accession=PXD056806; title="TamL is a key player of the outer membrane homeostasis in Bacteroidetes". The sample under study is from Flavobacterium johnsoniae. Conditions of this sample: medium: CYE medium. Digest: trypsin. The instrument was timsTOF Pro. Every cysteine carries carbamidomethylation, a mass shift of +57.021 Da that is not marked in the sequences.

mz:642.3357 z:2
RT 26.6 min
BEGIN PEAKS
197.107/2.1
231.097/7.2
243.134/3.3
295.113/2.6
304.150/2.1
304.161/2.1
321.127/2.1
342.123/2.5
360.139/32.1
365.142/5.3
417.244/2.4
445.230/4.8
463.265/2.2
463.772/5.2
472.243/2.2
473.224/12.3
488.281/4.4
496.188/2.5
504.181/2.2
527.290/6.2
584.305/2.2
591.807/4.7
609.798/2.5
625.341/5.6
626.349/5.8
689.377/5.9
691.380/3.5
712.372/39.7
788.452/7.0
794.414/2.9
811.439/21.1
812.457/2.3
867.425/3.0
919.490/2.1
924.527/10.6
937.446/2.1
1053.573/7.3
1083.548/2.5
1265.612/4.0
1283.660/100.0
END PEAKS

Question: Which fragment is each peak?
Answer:
y2 +ER 304.16
y3 +I 417.24
y4 +A 488.28
y5 +H 625.34
y6 +S 712.37
y7 +V 811.44
y8 +L 924.53
y9 +E 1053.57
y9²⁺ 527.29
y10²⁺ +E 591.81
b2 +TE 231.10
b3 +E 360.14
b4 +L 473.22
b8 867.43
y7-NH3 794.41
a4 445.23
precursor 1283.66
EL internal 243.13

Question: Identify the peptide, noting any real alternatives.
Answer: TEELVSHAIER
Posterior probability: 0.99

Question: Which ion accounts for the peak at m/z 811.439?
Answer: The peak at m/z 811.439 is the ion y7, which here means the last 7 residues (VSHAIER), charge 1+.

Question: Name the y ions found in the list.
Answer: y2, y3, y4, y5, y6, y7, y8, y9 and y10.

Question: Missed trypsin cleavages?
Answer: Missed sites: 0.

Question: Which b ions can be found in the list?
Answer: b2, b3, b4 and b8.